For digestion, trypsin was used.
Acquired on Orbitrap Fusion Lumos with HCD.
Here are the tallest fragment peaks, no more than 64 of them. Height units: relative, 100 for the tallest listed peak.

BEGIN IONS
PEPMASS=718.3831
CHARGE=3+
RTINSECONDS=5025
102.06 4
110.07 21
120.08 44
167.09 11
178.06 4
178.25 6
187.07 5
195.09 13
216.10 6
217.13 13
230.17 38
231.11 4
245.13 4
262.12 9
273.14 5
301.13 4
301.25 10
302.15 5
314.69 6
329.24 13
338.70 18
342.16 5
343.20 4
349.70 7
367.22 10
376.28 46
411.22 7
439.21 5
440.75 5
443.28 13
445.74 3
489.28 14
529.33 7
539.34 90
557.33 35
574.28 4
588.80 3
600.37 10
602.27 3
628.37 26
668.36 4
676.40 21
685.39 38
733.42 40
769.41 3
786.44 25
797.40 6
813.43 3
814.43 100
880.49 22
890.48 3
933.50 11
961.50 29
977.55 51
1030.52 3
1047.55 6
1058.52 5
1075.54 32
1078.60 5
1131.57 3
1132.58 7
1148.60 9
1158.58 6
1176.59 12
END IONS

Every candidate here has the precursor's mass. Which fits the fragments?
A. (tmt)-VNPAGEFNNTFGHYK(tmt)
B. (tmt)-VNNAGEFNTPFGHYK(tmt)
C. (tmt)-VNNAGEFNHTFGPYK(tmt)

Candidate B. b and y ions matched to peaks: 10 for A, 20 for B and 11 for C.

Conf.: high, 99%
Fragment ions: 102.06 (imm(E)) | 110.07 (imm(H)) | 120.08 (imm(F)) | 167.09 (internal GH-CO) | 187.07 (internal GE) | 195.09 (internal GH) | 216.10 (internal NT) | 217.13 (internal PF-CO) | 230.17 (whole tag) | 245.13 (internal PF) | 262.12 (internal FN) | 273.14 (internal HY-CO) | 301.13 (internal HY) | 301.25 (a1) | 302.15 (internal PFG) | 329.24 (b1) | 338.70 (y3^2) | 342.16 (internal FGH) | 367.22 (y4^2) | 376.28 (y1) | 439.21 (internal PFGH) | 440.75 (y5^2) | 443.28 (b2) | 489.28 (y6^2) | 529.33 (a3) | 539.34 (y2) | 557.33 (b3) | 600.37 (a4) | 602.27 (internal PFGHY) | 628.37 (b4) | 668.36 (b5-NH3) | 676.40 (y3) | 685.39 (b5) | 733.42 (y4) | 786.44 (a6) | 797.40 (b6-NH3) | 814.43 (b6) | 880.49 (y5) | 933.50 (a7) | 961.50 (b7) | 977.55 (y6) | 1047.55 (a8) | 1058.52 (b8-NH3) | 1075.54 (b8) | 1078.60 (y7) | 1148.60 (a9) | 1158.58 (b9-H2O) | 1176.59 (b9)